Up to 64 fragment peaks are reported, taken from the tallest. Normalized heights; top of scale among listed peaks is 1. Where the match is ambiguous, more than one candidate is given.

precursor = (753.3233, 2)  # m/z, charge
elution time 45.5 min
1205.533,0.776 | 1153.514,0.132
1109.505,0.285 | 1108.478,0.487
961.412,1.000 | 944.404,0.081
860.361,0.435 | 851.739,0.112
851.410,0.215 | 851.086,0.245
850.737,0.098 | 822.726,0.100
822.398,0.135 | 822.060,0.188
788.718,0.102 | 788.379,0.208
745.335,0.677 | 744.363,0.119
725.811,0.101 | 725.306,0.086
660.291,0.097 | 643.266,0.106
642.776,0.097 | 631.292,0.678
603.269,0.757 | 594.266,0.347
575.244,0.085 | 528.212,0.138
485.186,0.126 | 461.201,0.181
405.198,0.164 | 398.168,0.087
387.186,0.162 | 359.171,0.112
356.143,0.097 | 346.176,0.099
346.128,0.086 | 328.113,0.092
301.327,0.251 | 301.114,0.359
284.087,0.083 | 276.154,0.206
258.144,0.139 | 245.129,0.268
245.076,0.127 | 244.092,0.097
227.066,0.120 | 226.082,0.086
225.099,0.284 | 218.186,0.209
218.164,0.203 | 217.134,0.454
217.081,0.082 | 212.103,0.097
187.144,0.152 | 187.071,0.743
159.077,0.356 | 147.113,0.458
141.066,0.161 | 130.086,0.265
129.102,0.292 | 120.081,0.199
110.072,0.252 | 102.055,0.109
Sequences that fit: {"GENPFTDNPEEEK": 0.99}
Modifications: none; Molecular formula: C63H92N16O27; Monoisotopic mass: 1504.6318 Da; Bond coverage: 10 of 12; Observed mass: 1504.632 Da
Peak identities:
1205.533,0.776 <y10> | 1153.514,0.132 <?>
1109.505,0.285 <?> | 1108.478,0.487 <y9>
961.412,1.000 <y8> | 944.404,0.081 <?>
860.361,0.435 <y7> | 851.739,0.112 <?>
851.410,0.215 <?> | 851.086,0.245 <?>
850.737,0.098 <?> | 822.726,0.100 <?>
822.398,0.135 <?> | 822.060,0.188 <?>
788.718,0.102 <?> | 788.379,0.208 <?>
745.335,0.677 <y6> | 744.363,0.119 <?>
725.811,0.101 <?> | 725.306,0.086 <?>
660.291,0.097 <y11++> | 643.266,0.106 <?>
642.776,0.097 <?> | 631.292,0.678 <y5>
603.269,0.757 <y10++> | 594.266,0.347 <y10-H2O++>
575.244,0.085 <int. PFTDN> | 528.212,0.138 <b5-NH3>
485.186,0.126 <int. PEEE> | 461.201,0.181 <int. PFTD>
405.198,0.164 <y3> | 398.168,0.087 <b4>
387.186,0.162 <y3-H2O> | 359.171,0.112 <int. NPF>
356.143,0.097 <int. PEE> | 346.176,0.099 <int. PFT>
346.128,0.086 <?> | 328.113,0.092 <?>
301.327,0.251 <?> | 301.114,0.359 <b3>
284.087,0.083 <b3-NH3> | 276.154,0.206 <y2>
258.144,0.139 <y2-H2O> | 245.129,0.268 <int. PF>
245.076,0.127 <?> | 244.092,0.097 <int. EN>
227.066,0.120 <?> | 226.082,0.086 <int. EN-H2O>
225.099,0.284 <?> | 218.186,0.209 <?>
218.164,0.203 <?> | 217.134,0.454 <int. PF-CO>
217.081,0.082 <int. TD> | 212.103,0.097 <int. NP>
187.144,0.152 <?> | 187.071,0.743 <b2>
159.077,0.356 <a2> | 147.113,0.458 <y1>
141.066,0.161 <?> | 130.086,0.265 <y1-NH3>
129.102,0.292 <y1-H2O> | 120.081,0.199 <imm. F>
110.072,0.252 <?> | 102.055,0.109 <imm. E>

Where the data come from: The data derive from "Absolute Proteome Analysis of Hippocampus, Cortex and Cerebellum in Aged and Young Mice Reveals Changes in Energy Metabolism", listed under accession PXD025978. Taxon: Mus musculus. Conditions of this sample: strain: C57BL/10J; extract: SDS lysate, MED FASP LysC and trypsin digest. Digestion was done with trypsin. The mass spectrometer used was Q Exactive HF, with HCD as the fragmentation method.